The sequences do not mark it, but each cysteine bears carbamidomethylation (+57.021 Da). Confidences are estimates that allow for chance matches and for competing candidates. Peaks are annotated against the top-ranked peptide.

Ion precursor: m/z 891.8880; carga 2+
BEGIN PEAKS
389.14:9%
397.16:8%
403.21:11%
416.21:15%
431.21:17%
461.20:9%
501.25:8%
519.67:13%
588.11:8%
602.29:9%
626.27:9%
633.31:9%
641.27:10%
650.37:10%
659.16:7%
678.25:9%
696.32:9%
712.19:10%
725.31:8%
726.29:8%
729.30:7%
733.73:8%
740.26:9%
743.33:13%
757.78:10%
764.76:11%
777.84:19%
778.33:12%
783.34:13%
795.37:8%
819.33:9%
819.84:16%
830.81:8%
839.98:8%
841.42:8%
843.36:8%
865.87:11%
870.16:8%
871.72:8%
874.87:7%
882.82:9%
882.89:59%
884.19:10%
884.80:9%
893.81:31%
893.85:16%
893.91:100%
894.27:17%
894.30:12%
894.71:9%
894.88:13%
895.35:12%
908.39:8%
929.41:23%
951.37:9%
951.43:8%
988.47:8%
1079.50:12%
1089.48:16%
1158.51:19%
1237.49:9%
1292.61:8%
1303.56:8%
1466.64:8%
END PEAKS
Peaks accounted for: 743.33: y6, 929.41: y7 +W, 1158.51: y10 +ASA, 777.84: y13(2+) +VCH, 783.34: b7, 725.31: y6-18, 726.29: y6-17, 882.89: p-18(2+)
Candidate: EVVCHASAWDFYNGK (0.90)
Theoretical neutral mass: 1781.7832 Da | Cleavages seen: 5 of 14 | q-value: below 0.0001 | Precursor neutral mass: 1781.761 Da | Residues whose order the peaks leave open: E1-V2, V3-H5, A6-S7, D10-K15

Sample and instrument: Sample details: organism: Macaca fascicularis; material: sperm. Peptides were produced with trypsin as the protease. The data come from timsTOF Pro.